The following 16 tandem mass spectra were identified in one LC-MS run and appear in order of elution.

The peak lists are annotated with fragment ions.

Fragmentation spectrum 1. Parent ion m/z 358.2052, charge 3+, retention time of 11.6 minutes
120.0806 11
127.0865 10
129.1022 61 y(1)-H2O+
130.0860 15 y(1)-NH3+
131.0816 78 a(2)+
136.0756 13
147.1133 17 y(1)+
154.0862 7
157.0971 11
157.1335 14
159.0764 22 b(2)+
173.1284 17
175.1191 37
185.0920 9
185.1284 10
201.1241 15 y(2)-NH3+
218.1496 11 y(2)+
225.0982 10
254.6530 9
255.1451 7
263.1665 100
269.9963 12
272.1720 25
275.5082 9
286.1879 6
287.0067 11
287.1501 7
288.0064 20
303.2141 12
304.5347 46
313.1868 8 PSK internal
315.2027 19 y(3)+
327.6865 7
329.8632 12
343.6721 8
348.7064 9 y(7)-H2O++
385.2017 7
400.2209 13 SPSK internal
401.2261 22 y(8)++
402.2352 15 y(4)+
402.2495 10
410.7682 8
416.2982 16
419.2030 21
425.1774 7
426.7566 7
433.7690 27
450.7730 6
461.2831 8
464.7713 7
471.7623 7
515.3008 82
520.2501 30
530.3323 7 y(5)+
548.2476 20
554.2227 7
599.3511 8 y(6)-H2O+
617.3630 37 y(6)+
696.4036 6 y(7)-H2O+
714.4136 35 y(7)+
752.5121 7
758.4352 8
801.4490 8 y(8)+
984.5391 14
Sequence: SALSPSKSPAK
Match confidence: 99%
PTMs: none; Molecular formula: C46H81N13O16; Theoretical neutral mass: 1071.5924 Da; Mass error: +1.3 ppm; Observed mass: 1071.594 Da; Residues the ladder does not order: S1-A2

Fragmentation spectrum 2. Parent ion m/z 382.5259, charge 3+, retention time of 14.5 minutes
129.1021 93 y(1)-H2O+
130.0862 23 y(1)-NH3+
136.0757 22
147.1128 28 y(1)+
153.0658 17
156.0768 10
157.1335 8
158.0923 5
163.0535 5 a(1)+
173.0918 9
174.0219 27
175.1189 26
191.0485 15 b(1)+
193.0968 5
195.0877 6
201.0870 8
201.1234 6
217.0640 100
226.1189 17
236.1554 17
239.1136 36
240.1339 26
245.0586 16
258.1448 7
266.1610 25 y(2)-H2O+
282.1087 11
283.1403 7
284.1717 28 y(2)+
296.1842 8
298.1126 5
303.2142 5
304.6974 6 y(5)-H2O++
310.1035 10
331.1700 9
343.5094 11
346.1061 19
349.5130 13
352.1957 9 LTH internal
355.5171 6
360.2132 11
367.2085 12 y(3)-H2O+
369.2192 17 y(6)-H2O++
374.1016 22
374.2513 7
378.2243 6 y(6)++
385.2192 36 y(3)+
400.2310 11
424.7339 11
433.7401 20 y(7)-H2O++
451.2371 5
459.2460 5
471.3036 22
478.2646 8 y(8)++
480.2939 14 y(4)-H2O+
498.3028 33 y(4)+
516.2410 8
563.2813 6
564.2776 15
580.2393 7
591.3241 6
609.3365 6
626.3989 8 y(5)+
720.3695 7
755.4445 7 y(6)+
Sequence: [Carbamyl]-M[Oxidation]AEEKLTHK
Match confidence: 99%
PTMs: carbamylation on the N-terminus and oxidation on M1; Molecular formula: C47H80N14O17S; Theoretical neutral mass: 1144.5547 Da; Mass error: +1.1 ppm; Observed mass: 1144.556 Da; Residues the ladder does not order: A2-E3

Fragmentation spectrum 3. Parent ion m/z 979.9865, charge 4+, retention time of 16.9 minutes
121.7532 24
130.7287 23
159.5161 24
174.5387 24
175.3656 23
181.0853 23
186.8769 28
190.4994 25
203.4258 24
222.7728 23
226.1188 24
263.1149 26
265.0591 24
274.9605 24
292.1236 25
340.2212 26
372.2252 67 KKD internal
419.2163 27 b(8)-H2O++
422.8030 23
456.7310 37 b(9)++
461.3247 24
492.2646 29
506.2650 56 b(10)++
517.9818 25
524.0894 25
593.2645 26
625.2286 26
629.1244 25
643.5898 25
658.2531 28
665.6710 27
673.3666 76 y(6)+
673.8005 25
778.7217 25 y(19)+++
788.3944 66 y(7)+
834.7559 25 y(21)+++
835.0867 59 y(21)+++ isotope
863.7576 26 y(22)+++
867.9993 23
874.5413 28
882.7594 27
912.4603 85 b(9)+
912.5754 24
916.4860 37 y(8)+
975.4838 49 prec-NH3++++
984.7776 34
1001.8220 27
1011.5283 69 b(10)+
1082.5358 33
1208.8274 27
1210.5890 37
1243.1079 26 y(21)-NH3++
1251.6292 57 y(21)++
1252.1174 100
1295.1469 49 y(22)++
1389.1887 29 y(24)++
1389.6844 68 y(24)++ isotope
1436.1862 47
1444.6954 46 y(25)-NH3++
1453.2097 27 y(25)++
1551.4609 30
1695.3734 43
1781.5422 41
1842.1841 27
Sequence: RGPEVTSQGVQTSSPAC[Carbamidomethyl]KQEKDDKEEKKDAAEQVR via the M+1 peak
Match confidence: 90%
PTMs: carbamidomethylation on C17; Molecular formula: C159H267N51O62S; Theoretical neutral mass: 3914.9028 Da; Observed mass: 3915.917 Da (M+1 peak); Residues the ladder does not order: R1-G9, T12-S13, P15-A16, C17-K27, A30-R35

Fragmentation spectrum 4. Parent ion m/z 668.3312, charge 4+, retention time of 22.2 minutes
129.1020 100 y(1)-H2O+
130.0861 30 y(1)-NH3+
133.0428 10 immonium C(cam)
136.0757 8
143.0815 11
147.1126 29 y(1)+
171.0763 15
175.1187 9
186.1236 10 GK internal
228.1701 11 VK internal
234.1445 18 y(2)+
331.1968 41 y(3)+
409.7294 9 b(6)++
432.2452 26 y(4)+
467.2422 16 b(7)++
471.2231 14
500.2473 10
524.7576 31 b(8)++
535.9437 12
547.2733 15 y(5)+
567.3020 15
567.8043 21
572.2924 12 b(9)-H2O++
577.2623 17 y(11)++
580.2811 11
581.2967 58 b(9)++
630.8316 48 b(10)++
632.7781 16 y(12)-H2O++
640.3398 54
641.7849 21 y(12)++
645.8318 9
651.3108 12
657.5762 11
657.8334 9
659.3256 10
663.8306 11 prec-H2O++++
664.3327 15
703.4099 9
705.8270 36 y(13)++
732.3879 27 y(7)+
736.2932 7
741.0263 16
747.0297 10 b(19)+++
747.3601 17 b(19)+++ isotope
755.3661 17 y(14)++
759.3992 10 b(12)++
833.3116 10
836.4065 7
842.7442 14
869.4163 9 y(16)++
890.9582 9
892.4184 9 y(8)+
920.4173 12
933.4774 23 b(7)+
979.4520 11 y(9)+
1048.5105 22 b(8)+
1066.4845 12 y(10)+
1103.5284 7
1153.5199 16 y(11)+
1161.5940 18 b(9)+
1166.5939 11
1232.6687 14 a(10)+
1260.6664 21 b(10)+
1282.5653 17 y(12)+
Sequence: KRKEFEDDLVKESSSC[Carbamidomethyl]GKDTPSK
Match confidence: 99%
PTMs: carbamidomethylation on C16; Molecular formula: C111H184N32O42S; Theoretical neutral mass: 2669.2967 Da; Mass error: -0.4 ppm; Observed mass: 2669.296 Da; Residues the ladder does not order: K1-E6, G17-K18

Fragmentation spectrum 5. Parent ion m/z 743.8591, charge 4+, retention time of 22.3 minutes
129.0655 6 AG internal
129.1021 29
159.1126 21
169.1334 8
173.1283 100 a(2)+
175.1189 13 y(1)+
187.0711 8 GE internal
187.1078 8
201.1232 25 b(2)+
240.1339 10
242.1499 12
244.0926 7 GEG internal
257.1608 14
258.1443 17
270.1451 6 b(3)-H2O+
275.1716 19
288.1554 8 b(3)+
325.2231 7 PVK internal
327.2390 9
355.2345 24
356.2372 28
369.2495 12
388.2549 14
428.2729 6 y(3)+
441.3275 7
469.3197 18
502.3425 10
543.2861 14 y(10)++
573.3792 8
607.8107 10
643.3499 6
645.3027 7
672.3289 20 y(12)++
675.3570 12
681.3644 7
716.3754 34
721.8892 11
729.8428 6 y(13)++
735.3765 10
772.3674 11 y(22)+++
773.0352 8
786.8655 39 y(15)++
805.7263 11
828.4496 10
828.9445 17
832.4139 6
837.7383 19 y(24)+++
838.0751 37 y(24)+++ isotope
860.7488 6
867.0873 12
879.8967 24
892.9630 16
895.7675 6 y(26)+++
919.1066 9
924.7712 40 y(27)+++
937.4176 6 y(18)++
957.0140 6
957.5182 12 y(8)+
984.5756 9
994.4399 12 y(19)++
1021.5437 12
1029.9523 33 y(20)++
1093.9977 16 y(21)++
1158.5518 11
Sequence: SLSSSPVKKANDGEGGDEEAGTEEAVPRR
Match confidence: 99%
PTMs: none; Molecular formula: C120H198N38O50; Theoretical neutral mass: 2971.4119 Da; Mass error: -1.5 ppm; Observed mass: 2971.407 Da; Residues the ladder does not order: S1-L2, P6-V7, D12-E14, A20-G21, T22-V26, P27-R28

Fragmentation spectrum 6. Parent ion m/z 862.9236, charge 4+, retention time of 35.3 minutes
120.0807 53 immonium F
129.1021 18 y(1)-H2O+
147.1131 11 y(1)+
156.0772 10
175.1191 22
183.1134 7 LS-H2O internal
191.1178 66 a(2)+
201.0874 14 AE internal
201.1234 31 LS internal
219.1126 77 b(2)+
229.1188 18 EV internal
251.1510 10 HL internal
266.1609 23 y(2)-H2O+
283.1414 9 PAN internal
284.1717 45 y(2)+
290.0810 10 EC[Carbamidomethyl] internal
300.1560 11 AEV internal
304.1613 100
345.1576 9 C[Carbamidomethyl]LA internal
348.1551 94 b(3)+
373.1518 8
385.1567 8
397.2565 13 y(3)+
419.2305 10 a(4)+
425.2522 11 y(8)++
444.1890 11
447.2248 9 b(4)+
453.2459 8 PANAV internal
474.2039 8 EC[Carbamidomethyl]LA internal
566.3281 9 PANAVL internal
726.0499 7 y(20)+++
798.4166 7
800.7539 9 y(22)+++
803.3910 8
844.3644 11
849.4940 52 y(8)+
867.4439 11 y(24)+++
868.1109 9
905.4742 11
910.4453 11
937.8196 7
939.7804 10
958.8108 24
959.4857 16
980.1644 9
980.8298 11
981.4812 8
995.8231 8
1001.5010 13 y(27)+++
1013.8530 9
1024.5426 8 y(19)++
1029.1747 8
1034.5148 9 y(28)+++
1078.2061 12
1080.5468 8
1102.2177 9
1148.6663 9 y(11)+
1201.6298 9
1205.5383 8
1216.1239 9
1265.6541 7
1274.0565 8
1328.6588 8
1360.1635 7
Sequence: FAEVEC[Carbamidomethyl]LAESHQHLSKESM[Oxidation]AGNKPANAVLHK
Match confidence: 90%
PTMs: carbamidomethylation on C6 and oxidation on M19; Molecular formula: C147H234N44O48S2; Theoretical neutral mass: 3447.6664 Da; Mass error: -0.3 ppm; Observed mass: 3447.665 Da; Residues the ladder does not order: F1-A2, E5-L7, A8-E9, S10-H11, H13-A20, G21-K23, P24-V28

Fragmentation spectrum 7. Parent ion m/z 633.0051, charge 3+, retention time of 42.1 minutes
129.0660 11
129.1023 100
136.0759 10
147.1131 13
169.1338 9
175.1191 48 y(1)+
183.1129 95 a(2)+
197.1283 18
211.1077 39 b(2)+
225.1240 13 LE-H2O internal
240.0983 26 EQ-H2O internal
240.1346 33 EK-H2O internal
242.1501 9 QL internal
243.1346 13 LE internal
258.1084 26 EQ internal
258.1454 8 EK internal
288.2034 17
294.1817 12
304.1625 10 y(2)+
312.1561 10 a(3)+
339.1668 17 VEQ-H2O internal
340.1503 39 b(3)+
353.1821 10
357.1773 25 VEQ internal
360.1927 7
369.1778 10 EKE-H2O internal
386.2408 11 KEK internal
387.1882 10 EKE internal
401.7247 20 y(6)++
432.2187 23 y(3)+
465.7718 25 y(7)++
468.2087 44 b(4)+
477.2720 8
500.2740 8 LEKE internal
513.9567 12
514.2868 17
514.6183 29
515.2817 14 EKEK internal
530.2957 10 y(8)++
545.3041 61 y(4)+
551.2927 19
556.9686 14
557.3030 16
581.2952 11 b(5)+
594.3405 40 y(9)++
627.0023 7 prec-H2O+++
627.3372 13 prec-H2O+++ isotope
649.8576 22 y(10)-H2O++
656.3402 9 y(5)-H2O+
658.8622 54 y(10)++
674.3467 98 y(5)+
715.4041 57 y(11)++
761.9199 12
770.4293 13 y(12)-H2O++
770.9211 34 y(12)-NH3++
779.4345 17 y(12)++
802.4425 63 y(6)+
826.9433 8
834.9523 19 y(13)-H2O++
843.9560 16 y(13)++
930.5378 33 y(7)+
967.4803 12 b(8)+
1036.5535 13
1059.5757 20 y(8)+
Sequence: [Gln->pyro-Glu]-QVEQLEKEKKELQER
Match confidence: 99%
PTMs: cyclisation to pyroglutamate on the N-terminus; Molecular formula: C81H137N23O29; Theoretical neutral mass: 1895.9953 Da; Mass error: -0.9 ppm; Observed mass: 1895.993 Da; Residues the ladder does not order: Q1-V2

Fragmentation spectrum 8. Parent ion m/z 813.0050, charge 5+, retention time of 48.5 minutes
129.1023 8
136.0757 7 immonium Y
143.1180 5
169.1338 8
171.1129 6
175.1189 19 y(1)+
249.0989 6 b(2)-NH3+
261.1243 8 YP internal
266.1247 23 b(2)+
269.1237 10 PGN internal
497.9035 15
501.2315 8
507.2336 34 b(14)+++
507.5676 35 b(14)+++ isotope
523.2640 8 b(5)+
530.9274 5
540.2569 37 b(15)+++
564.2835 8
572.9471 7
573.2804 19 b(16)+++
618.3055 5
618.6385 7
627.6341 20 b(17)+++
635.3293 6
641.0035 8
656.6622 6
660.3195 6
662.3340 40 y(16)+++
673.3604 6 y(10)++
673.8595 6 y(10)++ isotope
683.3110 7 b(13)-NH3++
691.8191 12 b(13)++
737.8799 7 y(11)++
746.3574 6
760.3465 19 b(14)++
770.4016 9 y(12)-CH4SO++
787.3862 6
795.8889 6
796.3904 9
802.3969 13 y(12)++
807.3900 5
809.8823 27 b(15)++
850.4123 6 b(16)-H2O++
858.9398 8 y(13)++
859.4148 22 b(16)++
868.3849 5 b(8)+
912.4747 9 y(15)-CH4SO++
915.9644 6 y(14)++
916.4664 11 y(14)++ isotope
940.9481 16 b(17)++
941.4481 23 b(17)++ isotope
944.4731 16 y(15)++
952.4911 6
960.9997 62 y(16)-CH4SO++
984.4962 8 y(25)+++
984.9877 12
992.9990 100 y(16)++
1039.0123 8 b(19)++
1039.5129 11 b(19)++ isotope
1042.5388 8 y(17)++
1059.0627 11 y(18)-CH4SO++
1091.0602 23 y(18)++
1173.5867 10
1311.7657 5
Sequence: HQGTVTEDKNNASHVVYPVPGNLEEEEWVRPVM[Oxidation]KR
Match confidence: 99%
PTMs: oxidation on M33; Molecular formula: C176H274N52O57S; Theoretical neutral mass: 4059.9861 Da; Mass error: +0.6 ppm; Observed mass: 4059.989 Da; Residues the ladder does not order: H1-Q2, G3-V5, T6-D8, K9-N10, N11-S13, E26-K34

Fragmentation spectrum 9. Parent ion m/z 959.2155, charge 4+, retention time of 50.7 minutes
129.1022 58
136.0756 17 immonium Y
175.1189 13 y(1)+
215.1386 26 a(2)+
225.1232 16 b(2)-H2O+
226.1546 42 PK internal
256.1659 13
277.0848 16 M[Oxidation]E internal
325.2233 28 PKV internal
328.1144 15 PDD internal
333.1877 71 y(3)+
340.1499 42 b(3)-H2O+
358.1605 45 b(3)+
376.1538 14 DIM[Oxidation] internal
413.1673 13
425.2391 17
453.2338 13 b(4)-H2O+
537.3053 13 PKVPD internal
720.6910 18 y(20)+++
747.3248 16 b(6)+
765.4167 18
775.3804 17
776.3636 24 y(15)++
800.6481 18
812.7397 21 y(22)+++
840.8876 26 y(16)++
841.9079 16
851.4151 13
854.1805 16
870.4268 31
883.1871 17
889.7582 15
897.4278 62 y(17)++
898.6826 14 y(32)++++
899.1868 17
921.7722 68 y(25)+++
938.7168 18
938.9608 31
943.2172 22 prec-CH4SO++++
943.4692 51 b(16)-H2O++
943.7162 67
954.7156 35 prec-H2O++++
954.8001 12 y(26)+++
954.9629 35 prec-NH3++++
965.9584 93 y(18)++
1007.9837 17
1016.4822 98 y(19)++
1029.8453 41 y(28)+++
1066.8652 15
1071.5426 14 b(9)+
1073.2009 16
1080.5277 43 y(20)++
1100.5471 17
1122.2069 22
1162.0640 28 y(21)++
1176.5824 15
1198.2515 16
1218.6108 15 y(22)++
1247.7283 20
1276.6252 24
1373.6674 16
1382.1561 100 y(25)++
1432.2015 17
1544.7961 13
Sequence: ELDIM[Oxidation]EPKVPDDIYKTHLENNRFGGSGSQVDSAR
Match confidence: 90%
PTMs: oxidation on M5; Molecular formula: C163H257N47O58S; Theoretical neutral mass: 3832.8326 Da; Mass error: +0.1 ppm; Observed mass: 3832.833 Da; Residues the ladder does not order: E1-L2, I4-E6, P7-K8, P10-D12, N20-D31, S32-A33

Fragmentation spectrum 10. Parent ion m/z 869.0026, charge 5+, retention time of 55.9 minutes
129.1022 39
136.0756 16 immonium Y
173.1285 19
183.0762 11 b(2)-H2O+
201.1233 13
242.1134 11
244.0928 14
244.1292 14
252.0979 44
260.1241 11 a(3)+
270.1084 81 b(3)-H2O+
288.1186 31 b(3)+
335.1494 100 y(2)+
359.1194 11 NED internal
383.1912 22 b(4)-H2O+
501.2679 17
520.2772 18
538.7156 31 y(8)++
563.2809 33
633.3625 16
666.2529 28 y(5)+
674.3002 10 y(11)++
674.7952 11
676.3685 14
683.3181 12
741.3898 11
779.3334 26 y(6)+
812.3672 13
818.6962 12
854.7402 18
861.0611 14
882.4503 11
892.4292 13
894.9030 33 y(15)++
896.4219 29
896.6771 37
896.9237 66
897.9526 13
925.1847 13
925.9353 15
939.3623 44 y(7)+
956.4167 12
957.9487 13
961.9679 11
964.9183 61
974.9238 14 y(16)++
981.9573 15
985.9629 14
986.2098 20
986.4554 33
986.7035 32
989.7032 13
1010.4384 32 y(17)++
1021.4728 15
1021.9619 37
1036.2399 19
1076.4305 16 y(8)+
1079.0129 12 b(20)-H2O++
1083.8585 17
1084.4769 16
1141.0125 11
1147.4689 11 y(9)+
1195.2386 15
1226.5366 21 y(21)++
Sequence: [Acetyl]-ASSLNEDPEGSRITYVKGDLFAC[Carbamidomethyl]PKTDSLAHC[Carbamidomethyl]ISEDC[Carbamidomethyl]R
Match confidence: 90%
PTMs: acetylation on the N-terminus, carbamidomethylation on C23, carbamidomethylation on C32 and carbamidomethylation on C37; Molecular formula: C181H286N52O66S3; Theoretical neutral mass: 4339.9784 Da; Mass error: -0.4 ppm; Observed mass: 4339.977 Da; Residues the ladder does not order: A1-S3, L4-K17, G18-F21, P24-D27, S28-L29, S34-D36, C37-R38

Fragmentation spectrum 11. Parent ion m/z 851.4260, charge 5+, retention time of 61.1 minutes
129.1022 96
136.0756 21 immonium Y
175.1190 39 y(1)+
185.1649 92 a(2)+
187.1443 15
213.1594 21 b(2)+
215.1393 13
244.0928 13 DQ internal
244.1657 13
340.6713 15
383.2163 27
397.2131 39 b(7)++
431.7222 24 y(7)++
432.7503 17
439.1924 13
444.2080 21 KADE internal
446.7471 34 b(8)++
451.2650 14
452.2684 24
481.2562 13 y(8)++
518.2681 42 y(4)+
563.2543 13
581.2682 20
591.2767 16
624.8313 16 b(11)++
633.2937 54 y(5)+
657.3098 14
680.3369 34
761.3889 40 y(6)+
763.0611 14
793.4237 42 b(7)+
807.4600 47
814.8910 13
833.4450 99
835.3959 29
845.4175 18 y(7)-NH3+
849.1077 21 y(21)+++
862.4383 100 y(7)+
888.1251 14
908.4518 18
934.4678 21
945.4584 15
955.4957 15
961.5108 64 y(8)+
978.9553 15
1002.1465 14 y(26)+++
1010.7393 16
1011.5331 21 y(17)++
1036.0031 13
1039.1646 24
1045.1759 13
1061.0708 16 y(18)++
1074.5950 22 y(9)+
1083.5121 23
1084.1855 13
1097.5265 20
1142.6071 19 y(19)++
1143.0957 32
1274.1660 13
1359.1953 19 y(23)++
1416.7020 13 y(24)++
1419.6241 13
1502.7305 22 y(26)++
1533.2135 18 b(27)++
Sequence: IVKADEHVIDQGDDGDNFYVIERGTYDILVTKDNQTR via the M+1 peak
Match confidence: 90%
PTMs: none; Molecular formula: C184H287N51O65; Theoretical neutral mass: 4251.0720 Da; Observed mass: 4252.094 Da (M+1 peak); Residues the ladder does not order: I1-V2, K3-H7, I9-Q11, G12-D13, G15-D16, N17-F18, I21-D27, N34-T36

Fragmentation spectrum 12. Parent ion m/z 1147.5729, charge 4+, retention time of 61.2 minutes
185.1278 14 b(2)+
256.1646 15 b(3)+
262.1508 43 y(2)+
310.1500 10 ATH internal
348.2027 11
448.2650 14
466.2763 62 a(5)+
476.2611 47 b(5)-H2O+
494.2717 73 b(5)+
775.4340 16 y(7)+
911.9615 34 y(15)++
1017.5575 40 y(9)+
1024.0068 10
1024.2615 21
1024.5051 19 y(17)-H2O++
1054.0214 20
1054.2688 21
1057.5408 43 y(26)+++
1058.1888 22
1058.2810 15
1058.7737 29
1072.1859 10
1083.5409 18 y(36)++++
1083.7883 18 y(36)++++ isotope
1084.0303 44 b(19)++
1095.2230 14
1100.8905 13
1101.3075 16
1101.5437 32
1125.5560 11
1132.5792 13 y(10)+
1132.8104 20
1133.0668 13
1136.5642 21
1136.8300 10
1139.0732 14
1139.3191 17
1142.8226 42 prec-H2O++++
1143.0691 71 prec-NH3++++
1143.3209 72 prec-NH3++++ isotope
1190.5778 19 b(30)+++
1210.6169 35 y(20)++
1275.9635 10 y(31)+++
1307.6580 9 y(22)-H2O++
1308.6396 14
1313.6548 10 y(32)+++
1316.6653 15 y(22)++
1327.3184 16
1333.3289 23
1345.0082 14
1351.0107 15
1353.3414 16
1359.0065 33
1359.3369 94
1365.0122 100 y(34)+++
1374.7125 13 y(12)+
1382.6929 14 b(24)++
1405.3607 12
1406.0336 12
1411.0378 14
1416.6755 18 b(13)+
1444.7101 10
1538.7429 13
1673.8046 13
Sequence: ALATHPGISFYEEPRERPDLQLQDRYEEIDLETGILESR via the M+1 peak
Match confidence: 85%
PTMs: none; Molecular formula: C201H313N55O68; Theoretical neutral mass: 4585.2725 Da; Observed mass: 4586.262 Da (M+1 peak); Residues the ladder does not order: A1-L2, T4-H5, P6-G7, S9-E13, P14-R17, P18-D19, L20-D24, R25-E27, E28-I29, L31-E32, T33-E37, S38-R39

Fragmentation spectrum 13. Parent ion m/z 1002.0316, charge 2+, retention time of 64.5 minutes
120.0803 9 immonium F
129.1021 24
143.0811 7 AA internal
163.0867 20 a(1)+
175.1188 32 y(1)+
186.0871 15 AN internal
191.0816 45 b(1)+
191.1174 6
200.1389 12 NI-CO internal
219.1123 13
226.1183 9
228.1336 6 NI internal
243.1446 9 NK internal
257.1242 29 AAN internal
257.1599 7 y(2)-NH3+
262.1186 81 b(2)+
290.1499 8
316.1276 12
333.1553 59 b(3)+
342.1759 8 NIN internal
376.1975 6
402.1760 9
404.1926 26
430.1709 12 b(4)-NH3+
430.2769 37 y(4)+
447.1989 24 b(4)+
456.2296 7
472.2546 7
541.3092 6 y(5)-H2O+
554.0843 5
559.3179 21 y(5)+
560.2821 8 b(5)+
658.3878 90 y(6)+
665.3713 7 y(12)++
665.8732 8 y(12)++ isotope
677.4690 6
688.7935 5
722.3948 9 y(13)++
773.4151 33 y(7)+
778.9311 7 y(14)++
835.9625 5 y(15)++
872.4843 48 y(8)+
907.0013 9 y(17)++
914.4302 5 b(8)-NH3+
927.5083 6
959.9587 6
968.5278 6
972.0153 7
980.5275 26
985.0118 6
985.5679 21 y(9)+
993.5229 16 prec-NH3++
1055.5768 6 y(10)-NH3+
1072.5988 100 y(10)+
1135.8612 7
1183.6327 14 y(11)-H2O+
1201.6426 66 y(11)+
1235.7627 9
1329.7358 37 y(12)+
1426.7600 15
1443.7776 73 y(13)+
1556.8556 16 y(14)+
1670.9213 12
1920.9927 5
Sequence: [Carbamyl]-FAANINKESIVDVEGVVR
Match confidence: 99%
PTMs: carbamylation on the N-terminus; Molecular formula: C87H143N25O29; Theoretical neutral mass: 2002.0484 Da; Mass error: +0.1 ppm; Observed mass: 2002.049 Da; Residues the ladder does not order: G15-V17

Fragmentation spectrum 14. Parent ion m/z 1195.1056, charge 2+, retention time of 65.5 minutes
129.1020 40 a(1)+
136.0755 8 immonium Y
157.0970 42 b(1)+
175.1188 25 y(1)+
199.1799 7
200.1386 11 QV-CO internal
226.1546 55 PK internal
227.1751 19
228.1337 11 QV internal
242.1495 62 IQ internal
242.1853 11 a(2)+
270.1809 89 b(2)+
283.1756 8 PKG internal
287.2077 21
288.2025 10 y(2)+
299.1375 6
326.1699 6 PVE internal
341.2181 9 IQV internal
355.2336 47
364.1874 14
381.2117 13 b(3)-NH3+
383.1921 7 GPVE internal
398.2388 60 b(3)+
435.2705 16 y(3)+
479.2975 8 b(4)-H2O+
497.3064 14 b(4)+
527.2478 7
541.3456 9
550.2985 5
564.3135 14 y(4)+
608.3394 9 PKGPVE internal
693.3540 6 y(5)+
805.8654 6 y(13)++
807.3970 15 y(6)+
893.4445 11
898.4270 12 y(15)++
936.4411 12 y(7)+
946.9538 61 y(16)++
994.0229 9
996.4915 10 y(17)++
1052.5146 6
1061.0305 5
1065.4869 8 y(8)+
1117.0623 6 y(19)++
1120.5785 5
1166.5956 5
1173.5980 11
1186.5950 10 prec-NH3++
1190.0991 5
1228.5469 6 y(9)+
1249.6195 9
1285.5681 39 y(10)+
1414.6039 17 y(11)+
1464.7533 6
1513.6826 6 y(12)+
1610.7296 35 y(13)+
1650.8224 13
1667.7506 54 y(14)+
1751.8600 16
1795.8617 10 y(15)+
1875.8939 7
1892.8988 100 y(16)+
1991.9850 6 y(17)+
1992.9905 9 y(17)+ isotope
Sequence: [Carbamyl]-LIQVPKGPVEGYEENEEFLR
Match confidence: 99%
PTMs: carbamylation on the N-terminus; Molecular formula: C107H165N27O35; Theoretical neutral mass: 2388.1961 Da; Mass error: +0.2 ppm; Observed mass: 2388.197 Da; Residues the ladder does not order: none

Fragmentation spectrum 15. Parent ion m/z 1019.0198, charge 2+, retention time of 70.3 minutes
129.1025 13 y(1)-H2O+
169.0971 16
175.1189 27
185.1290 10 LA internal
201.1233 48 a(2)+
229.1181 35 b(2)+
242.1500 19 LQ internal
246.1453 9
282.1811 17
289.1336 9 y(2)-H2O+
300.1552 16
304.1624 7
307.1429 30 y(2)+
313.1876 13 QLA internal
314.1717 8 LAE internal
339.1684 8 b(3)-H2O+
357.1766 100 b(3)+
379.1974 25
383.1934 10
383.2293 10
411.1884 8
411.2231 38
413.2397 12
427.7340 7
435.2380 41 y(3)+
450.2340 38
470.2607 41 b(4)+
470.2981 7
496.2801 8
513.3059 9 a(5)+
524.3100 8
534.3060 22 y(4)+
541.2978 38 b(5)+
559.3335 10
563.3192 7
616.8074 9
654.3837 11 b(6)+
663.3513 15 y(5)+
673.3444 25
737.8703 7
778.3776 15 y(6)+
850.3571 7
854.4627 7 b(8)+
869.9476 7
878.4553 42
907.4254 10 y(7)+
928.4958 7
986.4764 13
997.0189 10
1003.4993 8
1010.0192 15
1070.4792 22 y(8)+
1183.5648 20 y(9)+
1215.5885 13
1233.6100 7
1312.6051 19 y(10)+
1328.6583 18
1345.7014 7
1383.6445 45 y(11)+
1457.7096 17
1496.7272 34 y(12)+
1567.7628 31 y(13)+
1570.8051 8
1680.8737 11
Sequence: DLQLALAELYEDEVKC[Carbamidomethyl]K
Match confidence: 90%
PTMs: carbamidomethylation on C16; Molecular formula: C89H145N21O31S; Theoretical neutral mass: 2036.0136 Da; Mass error: +5.6 ppm; Observed mass: 2036.025 Da; Residues the ladder does not order: D1-L2, C16-K17

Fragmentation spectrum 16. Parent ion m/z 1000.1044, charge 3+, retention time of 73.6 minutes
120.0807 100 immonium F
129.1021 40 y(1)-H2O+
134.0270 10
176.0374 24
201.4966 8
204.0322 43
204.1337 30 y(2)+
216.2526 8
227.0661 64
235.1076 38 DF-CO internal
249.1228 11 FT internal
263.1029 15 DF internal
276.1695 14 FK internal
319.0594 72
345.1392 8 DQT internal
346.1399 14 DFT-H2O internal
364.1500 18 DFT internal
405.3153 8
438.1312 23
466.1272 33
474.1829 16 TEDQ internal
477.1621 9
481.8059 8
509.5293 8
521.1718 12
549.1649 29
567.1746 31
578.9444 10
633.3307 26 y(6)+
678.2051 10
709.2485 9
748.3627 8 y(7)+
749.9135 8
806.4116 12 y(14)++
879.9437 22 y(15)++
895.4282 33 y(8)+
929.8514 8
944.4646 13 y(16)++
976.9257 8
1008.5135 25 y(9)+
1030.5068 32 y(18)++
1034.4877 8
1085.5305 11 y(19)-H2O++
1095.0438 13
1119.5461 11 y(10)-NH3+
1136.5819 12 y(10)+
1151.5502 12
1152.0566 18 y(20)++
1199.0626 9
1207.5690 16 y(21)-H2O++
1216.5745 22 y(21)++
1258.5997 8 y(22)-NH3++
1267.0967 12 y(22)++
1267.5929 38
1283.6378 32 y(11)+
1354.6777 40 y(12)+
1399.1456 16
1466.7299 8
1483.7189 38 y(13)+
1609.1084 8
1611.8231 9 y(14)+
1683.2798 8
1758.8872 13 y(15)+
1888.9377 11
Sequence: [Carbamyl]-C[Carbamidomethyl]DFTEDQTAEFKEAFQLFDRTGDGK
Match confidence: 90%
PTMs: carbamylation on the N-terminus and carbamidomethylation on C1; Molecular formula: C129H188N34O47S; Theoretical neutral mass: 2997.3087 Da; Mass error: -5.8 ppm; Observed mass: 2997.291 Da; Residues the ladder does not order: C1-F3, D6-Q7, T8-A9, R20-D23, G24-K25

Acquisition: The sample was sourced from Homo sapiens. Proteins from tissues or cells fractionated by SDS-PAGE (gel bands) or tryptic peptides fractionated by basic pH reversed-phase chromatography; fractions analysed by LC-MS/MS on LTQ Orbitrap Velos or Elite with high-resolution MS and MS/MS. Sample details: clinical group: histologically normal; time: fetal; material: ovary; extract: basic reversed-phase peptide fractionation; method: basic reversed-phase fractionation, LTQ Orbitrap Elite; fraction: 12. Digested with trypsin. Ions fragmented via HCD.